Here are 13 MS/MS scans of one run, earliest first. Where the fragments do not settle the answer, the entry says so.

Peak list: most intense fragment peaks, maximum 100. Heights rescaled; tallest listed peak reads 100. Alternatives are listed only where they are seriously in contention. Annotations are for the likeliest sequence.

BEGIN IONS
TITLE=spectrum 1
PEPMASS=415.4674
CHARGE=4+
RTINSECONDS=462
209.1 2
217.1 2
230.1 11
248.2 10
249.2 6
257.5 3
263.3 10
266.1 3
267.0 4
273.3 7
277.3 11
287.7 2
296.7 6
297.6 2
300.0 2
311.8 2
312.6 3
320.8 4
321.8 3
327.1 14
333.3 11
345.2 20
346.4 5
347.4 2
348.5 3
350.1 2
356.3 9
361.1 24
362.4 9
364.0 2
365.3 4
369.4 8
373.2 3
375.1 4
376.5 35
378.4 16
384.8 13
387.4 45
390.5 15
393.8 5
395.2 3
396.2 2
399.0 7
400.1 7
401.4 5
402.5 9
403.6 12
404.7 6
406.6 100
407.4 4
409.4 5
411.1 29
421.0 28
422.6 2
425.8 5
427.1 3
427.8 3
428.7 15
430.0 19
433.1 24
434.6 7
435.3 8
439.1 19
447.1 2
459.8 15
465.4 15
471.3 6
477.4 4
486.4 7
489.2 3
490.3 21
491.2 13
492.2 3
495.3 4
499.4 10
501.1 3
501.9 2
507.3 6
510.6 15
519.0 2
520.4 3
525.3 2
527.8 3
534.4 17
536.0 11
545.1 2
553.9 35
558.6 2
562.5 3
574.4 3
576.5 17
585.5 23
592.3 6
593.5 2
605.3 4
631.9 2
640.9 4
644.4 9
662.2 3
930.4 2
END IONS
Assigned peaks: 376.5 y1, 592.3 y3, 430.0 y5^2, 585.5 y8^2, 361.1 b1, 490.3 b2, 605.3 b3, 930.4 b6, 534.4 b7^2, 333.3 a1, 411.1 p-18^4, 593.5 y3 iso1
Assignment: (tmt)-MEDT(-h2o)LEHTDK(tmt) 75% / (tmt)-MEDTLE(-h2o)HTDK(tmt) 10%
Same sequence; the site is what is uncertain.

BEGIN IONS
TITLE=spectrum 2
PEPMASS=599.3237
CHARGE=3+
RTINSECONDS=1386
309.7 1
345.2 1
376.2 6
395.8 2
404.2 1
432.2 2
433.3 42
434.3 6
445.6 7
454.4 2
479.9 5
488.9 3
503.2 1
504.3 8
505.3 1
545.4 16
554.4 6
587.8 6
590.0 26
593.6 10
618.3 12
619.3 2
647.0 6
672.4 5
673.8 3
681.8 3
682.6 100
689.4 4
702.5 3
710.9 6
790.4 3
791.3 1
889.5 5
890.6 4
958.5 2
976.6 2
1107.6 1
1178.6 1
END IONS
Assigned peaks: 376.2 y1, 433.3 y2, 504.3 y3, 618.3 y4, 689.4 y5, 790.4 b5, 889.5 b6, 976.6 b7, 488.9 b7^2, 1107.6 b8, 554.4 b8^2, 1178.6 b9, 590.0 b9^2, 647.0 b10^2, 682.6 b11^2, 710.9 b12^2, 672.4 y5-17, 587.8 y9-18^2, 958.5 b7-18, 479.9 b7-18^2, 545.4 b8-18^2, 593.6 p-18^3, 434.3 y2 iso1, 505.3 y3 iso1, 619.3 y4 iso1, 791.3 b5 iso1
Assignment: (tmt)-YGPGWVSMANAGK(tmt) 99%
Mods: a TMT 6/10/11-plex tag on the N-terminus and a TMT 6/10/11-plex tag on K13; Explained intensity: 91%

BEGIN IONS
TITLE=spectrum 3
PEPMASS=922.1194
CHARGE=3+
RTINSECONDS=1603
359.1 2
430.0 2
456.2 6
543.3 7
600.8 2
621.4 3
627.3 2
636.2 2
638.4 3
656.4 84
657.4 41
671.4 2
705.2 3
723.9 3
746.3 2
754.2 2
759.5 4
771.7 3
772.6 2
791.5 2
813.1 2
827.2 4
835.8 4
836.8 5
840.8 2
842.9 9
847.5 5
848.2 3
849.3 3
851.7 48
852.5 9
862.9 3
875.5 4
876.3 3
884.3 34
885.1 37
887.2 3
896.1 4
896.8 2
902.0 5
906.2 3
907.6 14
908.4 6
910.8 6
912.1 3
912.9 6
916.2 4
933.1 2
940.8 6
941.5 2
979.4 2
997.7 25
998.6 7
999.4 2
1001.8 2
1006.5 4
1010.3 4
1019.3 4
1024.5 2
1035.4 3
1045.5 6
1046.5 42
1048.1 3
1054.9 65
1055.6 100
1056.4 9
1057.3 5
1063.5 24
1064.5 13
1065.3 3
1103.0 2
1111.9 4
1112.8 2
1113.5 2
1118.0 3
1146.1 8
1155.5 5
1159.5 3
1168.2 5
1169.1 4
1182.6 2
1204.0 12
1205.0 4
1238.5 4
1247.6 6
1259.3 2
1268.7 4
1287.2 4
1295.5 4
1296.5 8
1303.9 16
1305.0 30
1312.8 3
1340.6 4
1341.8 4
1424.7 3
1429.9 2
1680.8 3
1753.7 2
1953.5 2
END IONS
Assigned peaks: 456.2 y4, 543.3 y5, 656.4 y6, 1424.7 y13, 1168.2 y22^2, 746.3 b5, 847.5 b6, 1182.6 b9, 1340.6 b11, 1054.9 b18^2, 638.4 y6-18, 1146.1 b20-18^2, 884.3 y8 or b15^2, 997.7 y9 or b17^2, 1204.0 y23^2 or b21^2, 657.4 y6 iso1
Assignment: (tmt)-EATNTTSEPSAPSQDLLDLSPSPR and a sodium ion in place of a proton (+21.982 Da), position not fixed by the fragments 90%

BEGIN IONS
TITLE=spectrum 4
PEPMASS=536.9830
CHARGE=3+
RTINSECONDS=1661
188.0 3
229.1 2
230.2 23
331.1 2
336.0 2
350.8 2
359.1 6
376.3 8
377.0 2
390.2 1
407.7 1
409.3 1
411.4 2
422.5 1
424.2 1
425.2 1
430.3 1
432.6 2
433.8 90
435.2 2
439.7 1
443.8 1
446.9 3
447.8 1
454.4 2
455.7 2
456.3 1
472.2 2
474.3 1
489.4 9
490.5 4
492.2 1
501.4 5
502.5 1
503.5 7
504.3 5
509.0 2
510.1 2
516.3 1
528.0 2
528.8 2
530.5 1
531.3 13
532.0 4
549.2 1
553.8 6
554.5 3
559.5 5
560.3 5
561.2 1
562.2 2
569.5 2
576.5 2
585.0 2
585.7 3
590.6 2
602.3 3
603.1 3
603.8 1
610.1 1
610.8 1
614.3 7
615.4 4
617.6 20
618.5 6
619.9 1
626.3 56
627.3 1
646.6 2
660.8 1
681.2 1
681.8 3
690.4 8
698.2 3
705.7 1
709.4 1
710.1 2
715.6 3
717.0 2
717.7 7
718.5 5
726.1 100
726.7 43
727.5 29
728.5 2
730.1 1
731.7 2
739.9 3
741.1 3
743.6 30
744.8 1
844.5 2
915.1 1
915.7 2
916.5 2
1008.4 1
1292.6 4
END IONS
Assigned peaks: 376.3 y1, 590.6 y9^2, 626.3 y10^2, 501.4 b3, 614.3 b4, 454.4 b7^2, 489.4 y7-18^2, 617.6 b10^2 or y10-17^2, 531.3 p-18^3, 502.5 b3 iso1
Assignment: (tmt)-EAALEAAVLNK(tmt) and a sodium ion in place of a proton (+21.982 Da), position not fixed by the fragments 70% / (tmt)-C(cam)GSK(tmt)DNIK(tmt) 15%
More than one sequence is compatible with the scan.

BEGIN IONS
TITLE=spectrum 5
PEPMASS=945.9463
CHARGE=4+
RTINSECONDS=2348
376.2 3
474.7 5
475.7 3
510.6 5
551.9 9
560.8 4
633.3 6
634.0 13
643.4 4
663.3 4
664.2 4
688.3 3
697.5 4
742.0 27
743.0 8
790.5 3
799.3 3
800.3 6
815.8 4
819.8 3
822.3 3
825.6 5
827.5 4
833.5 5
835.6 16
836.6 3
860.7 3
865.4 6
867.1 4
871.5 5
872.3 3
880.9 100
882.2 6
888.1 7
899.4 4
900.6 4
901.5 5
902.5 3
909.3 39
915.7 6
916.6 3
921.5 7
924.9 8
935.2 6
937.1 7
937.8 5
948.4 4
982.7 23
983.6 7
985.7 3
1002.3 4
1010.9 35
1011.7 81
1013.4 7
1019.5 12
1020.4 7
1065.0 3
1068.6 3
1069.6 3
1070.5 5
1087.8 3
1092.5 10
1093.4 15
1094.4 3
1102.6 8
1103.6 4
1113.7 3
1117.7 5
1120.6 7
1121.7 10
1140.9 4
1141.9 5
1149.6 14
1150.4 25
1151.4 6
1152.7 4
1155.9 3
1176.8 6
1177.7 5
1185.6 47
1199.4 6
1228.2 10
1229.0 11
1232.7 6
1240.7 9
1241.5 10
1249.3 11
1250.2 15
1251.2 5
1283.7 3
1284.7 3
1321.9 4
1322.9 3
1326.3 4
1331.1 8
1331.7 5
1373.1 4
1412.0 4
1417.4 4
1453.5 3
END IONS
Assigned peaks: 825.6 y7, 909.3 y18^2, 1092.5 y21^2, 1149.6 y22^2, 1249.3 y24^2, 1331.1 y25^2, 835.6 b5, 1019.5 b7, 1120.6 b8, 1412.0 b10, 880.9 b13^2, 742.0 b11^2 or y15-18^2, 982.7 y19^2 or y28^3, 1010.9 y20^2 or y9, 836.6 b5 iso1, 1020.4 b7 iso1
Assignment: (tmt)-ITEDFIATYQANYGFSNDGASSSTANVEDVHAR at M+1 60% / (tmt)-ITEDFIATYQAN(deam)YGFSNDGASSSTANVEDVHAR 20% / (tmt)-ITEDFIATYQANYGFSN(deam)DGASSSTANVEDVHAR 5%

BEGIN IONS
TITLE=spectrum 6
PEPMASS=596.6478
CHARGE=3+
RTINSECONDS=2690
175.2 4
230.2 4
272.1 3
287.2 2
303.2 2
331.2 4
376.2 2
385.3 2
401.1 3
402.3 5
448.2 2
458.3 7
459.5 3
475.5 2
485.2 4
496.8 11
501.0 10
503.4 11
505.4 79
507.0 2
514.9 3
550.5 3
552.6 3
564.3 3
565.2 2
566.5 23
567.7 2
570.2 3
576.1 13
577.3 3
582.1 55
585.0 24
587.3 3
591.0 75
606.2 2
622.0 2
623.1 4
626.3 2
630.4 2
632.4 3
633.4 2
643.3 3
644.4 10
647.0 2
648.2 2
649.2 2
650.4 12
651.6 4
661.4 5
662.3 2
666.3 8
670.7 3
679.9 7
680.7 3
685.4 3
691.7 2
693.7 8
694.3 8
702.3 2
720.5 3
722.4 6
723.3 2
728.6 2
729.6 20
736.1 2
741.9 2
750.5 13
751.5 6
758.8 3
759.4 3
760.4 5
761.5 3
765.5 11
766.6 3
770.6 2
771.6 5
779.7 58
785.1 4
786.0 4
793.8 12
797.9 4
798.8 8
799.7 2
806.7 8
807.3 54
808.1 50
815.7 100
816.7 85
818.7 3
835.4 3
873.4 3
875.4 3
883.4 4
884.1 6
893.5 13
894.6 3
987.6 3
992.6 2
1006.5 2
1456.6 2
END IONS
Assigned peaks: nothing assigned
Assignment: not identified

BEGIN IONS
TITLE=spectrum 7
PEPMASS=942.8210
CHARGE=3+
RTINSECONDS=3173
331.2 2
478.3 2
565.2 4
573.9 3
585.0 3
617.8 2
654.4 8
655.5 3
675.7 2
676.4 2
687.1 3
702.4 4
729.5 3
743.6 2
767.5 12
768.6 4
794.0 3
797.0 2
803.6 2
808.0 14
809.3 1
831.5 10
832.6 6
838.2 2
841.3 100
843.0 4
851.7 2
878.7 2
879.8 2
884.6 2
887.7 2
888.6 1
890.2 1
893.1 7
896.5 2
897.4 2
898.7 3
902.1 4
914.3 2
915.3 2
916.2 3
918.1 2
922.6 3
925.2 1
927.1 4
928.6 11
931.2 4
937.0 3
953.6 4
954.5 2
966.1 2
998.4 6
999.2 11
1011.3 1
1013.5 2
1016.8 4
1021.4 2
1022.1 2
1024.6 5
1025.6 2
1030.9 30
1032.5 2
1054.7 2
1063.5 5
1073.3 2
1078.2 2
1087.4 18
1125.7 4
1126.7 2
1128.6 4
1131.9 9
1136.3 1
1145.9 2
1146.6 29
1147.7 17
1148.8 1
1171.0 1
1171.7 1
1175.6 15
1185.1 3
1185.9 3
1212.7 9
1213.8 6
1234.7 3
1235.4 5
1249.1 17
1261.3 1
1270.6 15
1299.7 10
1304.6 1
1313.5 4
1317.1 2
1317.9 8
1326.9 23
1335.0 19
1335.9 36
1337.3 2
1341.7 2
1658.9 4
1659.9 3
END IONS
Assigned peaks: nothing assigned
Assignment: no confident match

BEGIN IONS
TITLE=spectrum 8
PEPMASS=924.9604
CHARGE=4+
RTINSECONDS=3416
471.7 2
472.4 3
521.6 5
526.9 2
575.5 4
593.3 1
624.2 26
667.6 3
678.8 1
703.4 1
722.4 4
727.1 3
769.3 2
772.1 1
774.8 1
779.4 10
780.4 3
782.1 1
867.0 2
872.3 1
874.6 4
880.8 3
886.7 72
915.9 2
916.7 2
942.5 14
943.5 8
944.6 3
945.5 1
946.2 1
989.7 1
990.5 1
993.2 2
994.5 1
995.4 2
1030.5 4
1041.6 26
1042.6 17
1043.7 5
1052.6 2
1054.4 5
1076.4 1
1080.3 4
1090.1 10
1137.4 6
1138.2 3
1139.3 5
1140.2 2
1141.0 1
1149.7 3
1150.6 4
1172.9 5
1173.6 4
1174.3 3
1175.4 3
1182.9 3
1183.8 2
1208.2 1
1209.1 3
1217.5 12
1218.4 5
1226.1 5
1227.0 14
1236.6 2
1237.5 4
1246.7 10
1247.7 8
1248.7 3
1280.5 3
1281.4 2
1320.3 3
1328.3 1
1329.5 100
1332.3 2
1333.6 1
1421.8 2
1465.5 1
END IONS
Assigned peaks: 1149.7 y10, 1246.7 y11, 1172.9 y22^2, 722.4 b4, 779.4 b5, 942.5 b6, 1041.6 b7, 1139.3 b19^2, 1226.1 b21^2, 1173.6 b20-18^2, 1217.5 b21-18^2 or b21-17^2, 780.4 b5 iso1, 943.5 b6 iso1, 1042.6 b7 iso1, 1247.7 y11 iso1
Assignment: (tmt)-SYIEGYVPSQADVAVFEAVSSPPPADLC(cam)HALR with a sodium ion in place of a proton (+21.982 Da); the site is not settled 90%

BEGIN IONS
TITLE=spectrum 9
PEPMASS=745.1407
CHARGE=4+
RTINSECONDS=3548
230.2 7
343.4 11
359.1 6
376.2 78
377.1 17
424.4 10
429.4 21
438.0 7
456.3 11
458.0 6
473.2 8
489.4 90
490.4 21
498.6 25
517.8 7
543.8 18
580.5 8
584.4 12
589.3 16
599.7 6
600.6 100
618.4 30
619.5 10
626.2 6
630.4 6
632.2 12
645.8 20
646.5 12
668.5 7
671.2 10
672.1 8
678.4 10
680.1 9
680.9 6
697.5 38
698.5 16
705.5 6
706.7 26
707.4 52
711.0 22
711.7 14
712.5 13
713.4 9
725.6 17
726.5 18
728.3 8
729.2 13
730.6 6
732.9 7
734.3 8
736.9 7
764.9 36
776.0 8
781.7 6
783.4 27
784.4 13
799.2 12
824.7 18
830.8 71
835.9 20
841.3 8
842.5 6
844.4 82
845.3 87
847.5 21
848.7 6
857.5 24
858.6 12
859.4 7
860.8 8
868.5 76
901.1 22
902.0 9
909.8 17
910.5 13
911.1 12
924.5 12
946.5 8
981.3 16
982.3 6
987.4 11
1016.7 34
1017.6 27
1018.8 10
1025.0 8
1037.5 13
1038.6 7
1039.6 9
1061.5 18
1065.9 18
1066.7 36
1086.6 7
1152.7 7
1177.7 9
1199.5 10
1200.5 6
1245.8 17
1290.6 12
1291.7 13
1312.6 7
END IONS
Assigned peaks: 376.2 y1, 489.4 y2, 618.4 y3, 847.5 y5, 424.4 y5^2, 946.5 y6, 764.9 y12^2, 844.4 y13^2, 981.3 y15^2, 1061.5 y16^2, 456.3 b2, 584.4 b4, 697.5 b5, 857.5 b6, 1177.7 b8, 1290.6 b9, 783.4 b11^2, 1016.7 b16^2, 901.1 y14^2 or b14-18^2, 377.1 y1 iso1, 490.4 y2 iso1, 619.5 y3 iso1, 698.5 b5 iso1, 858.6 b6 iso1
Assignment: (tmt)-LLGALC(cam)C(cam)C(cam)IC(cam)DPGVNVVTQEIK(tmt) 99%
Mods: a TMT 6/10/11-plex tag on the N-terminus, carbamidomethylation on C6, carbamidomethylation on C7, carbamidomethylation on C8, carbamidomethylation on C10 and a TMT 6/10/11-plex tag on K22; Explained intensity: 35%

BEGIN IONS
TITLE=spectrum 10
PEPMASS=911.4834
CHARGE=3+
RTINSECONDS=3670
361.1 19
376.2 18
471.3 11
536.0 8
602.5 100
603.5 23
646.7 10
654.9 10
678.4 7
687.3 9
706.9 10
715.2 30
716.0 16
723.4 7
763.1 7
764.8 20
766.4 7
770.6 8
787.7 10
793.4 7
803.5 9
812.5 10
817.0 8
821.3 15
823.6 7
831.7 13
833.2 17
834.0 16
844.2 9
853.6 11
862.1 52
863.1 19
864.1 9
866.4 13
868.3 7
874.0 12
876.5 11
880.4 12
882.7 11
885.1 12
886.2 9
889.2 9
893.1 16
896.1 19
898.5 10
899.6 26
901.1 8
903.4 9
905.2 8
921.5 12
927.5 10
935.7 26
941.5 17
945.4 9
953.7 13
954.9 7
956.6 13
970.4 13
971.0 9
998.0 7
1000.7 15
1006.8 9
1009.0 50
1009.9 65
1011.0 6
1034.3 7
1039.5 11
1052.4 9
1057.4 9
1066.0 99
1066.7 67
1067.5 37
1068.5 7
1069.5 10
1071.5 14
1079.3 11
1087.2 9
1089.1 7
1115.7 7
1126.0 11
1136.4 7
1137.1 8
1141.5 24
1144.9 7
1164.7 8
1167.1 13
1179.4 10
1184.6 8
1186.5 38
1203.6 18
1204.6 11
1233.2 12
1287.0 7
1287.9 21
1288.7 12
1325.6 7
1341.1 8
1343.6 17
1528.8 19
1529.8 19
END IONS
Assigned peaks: 376.2 y1, 602.5 y3, 1009.9 y6, 1066.7 y7, 1203.6 y8, 831.7 y12^2, 896.1 y13^2, 1186.5 y18^2, 361.1 b1, 941.5 b6, 1141.5 b8, 1528.8 b11, 764.8 b11^2, 862.1 b13^2, 935.7 b14^2, 1066.0 b16^2, 1325.6 b10-17, 715.2 b4 or y4, 1009.0 y15^2 or b15^2, 905.2 p-18^3, 603.5 y3 iso1, 1011.0 y6 iso1, 1067.5 y7 iso1, 1204.6 y8 iso1, 1529.8 b11 iso1
Assignment: (tmt)-MPQELIEASNWHGFFLPEK(tmt) at M+1 98%
Mods: a TMT 6/10/11-plex tag on the N-terminus and a TMT 6/10/11-plex tag on K19; Explained intensity: 50%

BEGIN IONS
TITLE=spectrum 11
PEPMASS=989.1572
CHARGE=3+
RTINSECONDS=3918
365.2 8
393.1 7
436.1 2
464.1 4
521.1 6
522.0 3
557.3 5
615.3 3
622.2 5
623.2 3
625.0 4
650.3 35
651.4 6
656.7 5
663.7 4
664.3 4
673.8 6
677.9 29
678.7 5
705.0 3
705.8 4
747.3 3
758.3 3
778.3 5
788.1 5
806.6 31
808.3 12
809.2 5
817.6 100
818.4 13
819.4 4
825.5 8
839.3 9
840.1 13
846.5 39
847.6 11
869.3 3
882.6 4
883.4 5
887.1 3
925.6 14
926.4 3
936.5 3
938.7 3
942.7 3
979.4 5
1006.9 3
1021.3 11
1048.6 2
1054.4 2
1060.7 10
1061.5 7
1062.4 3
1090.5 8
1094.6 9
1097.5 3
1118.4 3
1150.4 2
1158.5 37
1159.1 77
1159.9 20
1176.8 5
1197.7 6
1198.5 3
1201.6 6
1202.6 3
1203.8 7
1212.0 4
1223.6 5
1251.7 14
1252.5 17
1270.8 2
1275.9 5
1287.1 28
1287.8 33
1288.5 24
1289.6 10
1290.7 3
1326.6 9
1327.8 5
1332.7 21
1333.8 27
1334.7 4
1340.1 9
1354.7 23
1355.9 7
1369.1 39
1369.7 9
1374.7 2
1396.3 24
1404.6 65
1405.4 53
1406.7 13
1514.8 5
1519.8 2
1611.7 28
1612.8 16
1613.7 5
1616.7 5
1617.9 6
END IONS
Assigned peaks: 615.3 y5, 778.3 y6, 1054.4 y8, 1201.6 y9, 1288.5 y10, 1514.8 y12, 1611.7 y13, 806.6 y13^2, 938.7 y15^2, 1060.7 y17^2, 1158.5 y19^2, 1251.7 y21^2, 1287.1 y22^2, 393.1 b1, 650.3 b4, 846.5 b6, 1090.5 b8, 1203.8 b9, 1354.7 b10, 677.9 b10^2, 839.3 b13^2, 1021.3 b16^2, 1094.6 b17^2, 1340.1 b21^2, 1396.3 b22^2, 365.2 a1, 1326.6 a10, 925.6 y7 or b7-18, 651.4 b4 iso1, 847.6 b6 iso1, 1289.6 y10 iso1, 1612.8 y13 iso1
Assignment: (tmt)-YAGEPVPFIEPPESFEFYAQQLR with a sodium ion in place of a proton (+21.982 Da) (unlocalised) 90%

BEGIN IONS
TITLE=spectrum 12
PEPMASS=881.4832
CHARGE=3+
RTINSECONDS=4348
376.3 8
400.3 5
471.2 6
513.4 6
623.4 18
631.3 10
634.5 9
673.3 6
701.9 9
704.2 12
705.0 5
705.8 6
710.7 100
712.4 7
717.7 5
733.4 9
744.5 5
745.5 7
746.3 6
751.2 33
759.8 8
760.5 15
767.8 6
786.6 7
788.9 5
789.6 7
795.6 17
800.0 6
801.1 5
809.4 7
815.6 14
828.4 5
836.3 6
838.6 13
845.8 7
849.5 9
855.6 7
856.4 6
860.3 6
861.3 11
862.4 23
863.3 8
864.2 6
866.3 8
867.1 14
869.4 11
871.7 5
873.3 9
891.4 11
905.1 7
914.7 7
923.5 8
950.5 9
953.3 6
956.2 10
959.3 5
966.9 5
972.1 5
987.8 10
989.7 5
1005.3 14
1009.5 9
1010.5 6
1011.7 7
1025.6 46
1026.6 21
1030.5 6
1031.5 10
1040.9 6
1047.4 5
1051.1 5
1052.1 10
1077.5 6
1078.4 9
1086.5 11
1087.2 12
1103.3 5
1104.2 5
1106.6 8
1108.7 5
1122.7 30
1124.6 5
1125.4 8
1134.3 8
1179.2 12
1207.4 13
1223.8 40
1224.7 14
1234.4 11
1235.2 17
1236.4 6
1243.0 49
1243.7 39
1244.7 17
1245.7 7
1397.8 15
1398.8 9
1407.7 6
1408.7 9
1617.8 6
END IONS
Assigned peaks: 631.3 y6, 744.5 y7, 815.6 y8, 1025.6 y10, 513.4 y10^2, 1124.6 y11, 1397.8 y14, 767.8 y15^2, 891.4 y17^2, 1005.3 y19^2, 1086.5 y20^2, 400.3 b2, 471.2 b3, 634.5 b4, 733.4 b5, 862.4 b6, 1009.5 b7, 1108.7 b8, 759.8 b12^2, 1617.8 b13, 914.7 b15^2, 950.5 b16^2, 1235.2 b22^2, 751.2 b12-18^2, 863.3 b6 iso1, 1010.5 b7 iso1, 1026.6 y10 iso1, 1398.8 y14 iso1
Assignment: (tmt)-GIAYVEFVDVSSVPLAIGLTGQR and a sodium ion in place of a proton (+21.982 Da), position not fixed by the fragments 90%

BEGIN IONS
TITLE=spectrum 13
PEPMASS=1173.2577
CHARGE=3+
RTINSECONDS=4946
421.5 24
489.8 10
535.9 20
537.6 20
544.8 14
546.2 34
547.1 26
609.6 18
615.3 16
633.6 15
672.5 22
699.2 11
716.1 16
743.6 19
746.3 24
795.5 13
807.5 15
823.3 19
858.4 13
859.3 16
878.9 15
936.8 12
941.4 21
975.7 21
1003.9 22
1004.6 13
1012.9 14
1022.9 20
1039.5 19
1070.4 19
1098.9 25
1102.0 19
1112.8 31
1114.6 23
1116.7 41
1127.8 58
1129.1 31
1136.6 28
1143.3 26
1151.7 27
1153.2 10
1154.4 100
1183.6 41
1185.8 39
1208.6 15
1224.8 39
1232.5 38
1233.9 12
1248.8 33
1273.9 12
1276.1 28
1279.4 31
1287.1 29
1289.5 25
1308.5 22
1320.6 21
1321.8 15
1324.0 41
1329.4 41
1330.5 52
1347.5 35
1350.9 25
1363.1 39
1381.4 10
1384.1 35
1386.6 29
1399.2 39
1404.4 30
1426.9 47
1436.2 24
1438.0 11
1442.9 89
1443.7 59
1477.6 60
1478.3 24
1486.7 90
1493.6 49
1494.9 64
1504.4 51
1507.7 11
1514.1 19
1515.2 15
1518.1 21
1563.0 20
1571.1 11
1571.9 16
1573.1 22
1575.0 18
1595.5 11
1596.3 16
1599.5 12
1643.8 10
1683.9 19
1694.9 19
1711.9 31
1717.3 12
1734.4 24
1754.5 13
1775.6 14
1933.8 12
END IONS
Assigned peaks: 546.2 y3, 633.6 y4, 746.3 y5, 1151.7 y8, 1494.9 y11, 936.8 y14^2, 941.4 b6, 1070.4 b7, 535.9 b7^2, 609.6 b8^2, 823.3 b12^2, 1183.6 b18^2, 1442.9 b22^2, 1486.7 b23^2, 1571.1 b25^2, 615.3 y4-18, 878.9 b13-18^2, 1320.6 b20-18^2, 1329.4 b20^2 or y21-18^2, 1386.6 b10-17 or b21^2
Assignment: (tmt)-HFNDVVEFGENQEFTDDIEYLLSGLK(tmt) at M+1 45% / (tmt)-HFNDVVEFGEN(deam)QEFTDDIEYLLSGLK(tmt) 30% / (tmt)-HFNDVVEFGENQ(deam)EFTDDIEYLLSGLK(tmt) 5%

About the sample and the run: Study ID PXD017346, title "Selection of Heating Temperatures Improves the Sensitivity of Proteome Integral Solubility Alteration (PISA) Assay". The origin of the sample is Homo sapiens. The study evaluates how the choice of heating temperatures affects the sensitivity of the proteome integral solubility alteration (PISA) thermal shift assay. Human cell line lysate was treated with a ligand (here 10 mM NAD) or control, heated at selected temperatures (52 and 54 °C), and the soluble fractions were compared by TMT-based quantitative proteomics. Experimental condition: material: cell line lysate. Protease: trypsin. Run on Orbitrap Fusion, fragmented with CID. MS2 resolution: low (0.5 m/z tolerance).